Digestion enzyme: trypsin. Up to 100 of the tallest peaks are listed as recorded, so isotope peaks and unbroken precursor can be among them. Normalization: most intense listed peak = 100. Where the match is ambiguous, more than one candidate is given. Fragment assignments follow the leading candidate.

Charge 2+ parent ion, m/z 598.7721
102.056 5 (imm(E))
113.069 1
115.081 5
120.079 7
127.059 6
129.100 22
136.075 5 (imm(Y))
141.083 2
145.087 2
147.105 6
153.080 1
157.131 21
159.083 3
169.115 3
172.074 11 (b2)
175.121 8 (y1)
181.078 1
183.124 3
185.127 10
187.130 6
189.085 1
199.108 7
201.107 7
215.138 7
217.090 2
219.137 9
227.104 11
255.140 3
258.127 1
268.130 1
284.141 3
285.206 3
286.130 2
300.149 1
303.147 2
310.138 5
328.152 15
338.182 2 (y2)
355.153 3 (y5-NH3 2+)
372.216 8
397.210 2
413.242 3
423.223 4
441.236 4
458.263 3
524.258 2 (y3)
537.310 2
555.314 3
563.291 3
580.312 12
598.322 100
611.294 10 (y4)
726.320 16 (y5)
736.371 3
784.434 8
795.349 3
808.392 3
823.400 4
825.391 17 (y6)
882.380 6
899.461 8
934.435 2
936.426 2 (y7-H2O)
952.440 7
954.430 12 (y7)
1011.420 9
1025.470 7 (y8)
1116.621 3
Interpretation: GNAEVDSWYR [very strong, 99%]
Monoisotopic mass: 1195.5258 Da
Share of listed intensity explained: 21%
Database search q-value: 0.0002
Neutral mass: 1195.530 Da